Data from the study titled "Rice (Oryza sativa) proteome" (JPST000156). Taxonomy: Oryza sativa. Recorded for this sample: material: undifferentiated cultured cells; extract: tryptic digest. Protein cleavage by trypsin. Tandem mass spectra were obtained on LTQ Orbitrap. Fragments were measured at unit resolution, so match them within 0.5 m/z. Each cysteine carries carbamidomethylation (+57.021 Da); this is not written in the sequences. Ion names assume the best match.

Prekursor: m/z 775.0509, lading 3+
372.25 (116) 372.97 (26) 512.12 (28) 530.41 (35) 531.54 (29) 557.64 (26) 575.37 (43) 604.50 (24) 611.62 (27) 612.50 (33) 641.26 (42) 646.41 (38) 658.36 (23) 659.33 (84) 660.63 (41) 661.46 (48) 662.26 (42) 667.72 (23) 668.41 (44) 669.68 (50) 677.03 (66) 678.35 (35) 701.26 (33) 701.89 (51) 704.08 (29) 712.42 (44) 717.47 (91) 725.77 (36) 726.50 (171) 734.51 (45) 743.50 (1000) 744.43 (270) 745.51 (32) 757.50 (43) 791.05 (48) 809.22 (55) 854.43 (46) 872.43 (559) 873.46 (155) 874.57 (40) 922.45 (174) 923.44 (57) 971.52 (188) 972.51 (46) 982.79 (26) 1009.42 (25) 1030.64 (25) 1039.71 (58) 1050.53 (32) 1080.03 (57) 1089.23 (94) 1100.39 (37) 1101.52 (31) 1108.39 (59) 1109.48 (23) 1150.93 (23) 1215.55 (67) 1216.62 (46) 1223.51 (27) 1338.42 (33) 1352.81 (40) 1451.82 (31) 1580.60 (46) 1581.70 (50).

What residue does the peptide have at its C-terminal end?
Lysine, written K.

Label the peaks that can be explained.
y7²⁺	372.25
y5	575.37
b11²⁺	612.50
y6	646.41
b6	678.35
y13²⁺	701.26
b13-H2O²⁺	717.47
b13²⁺	726.50
y7	743.50
y7 isotope	744.43
b14²⁺	791.05
b7	809.22
y8-H2O	854.43
y8	872.43
y8 isotope	873.46
b8	922.45
b8 isotope	923.44
y9	971.52
y9 isotope	972.51
b9	1009.42
b20²⁺	1089.23
y11	1215.55
y11 isotope	1216.62
b11	1223.51
b14	1580.60
b14 isotope	1581.70

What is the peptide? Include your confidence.
FKDTADMISVDEVEPASEIVK - very strong

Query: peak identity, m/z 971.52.
The peak at m/z 971.52 is assigned to y9, which represents the last 9 residues (VEPASEIVK), charge 1+.

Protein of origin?
Glutamate synthase 1 [NADH], chloroplastic (Os01g0681900, Q0JKD0), residues 972 to 992 (not unique: other genes encoding it, 1).

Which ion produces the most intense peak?
Peak at m/z 743.50, assigned y7: the last 7 residues (PASEIVK), charge 1+.